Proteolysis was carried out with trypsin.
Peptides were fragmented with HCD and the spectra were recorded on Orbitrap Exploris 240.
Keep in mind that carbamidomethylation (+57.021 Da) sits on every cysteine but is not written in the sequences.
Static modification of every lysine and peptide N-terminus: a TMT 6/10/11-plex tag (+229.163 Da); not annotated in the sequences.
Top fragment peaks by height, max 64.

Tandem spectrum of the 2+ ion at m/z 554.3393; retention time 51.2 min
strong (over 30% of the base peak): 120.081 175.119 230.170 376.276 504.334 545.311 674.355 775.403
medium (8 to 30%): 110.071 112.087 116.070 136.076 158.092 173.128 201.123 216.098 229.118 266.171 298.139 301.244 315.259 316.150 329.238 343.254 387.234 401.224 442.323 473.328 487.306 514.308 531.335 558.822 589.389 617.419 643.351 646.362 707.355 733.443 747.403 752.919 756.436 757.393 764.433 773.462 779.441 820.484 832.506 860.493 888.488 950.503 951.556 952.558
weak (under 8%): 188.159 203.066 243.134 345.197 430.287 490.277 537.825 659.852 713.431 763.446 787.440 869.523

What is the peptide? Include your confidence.
VLFSGSLR
Conf.: 99%

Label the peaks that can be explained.
112.087 is R-NH3 immonium, 120.081 is F immonium, 158.092 is y1-NH3, 175.119 is y1, 230.170 is tag ion, 301.244 is a1, 329.238 is b1, 442.323 is b2, 589.389 is b3, 733.443 is b5, 779.441 is y7, 820.484 is b6
Probably mixed in: LSDETLLEISRR (3+), giving 430.287 is b2, 531.335 is y4, 545.311 is b3, 674.355 is b4, 773.462 is y6, 775.403 is b5, 888.488 is b6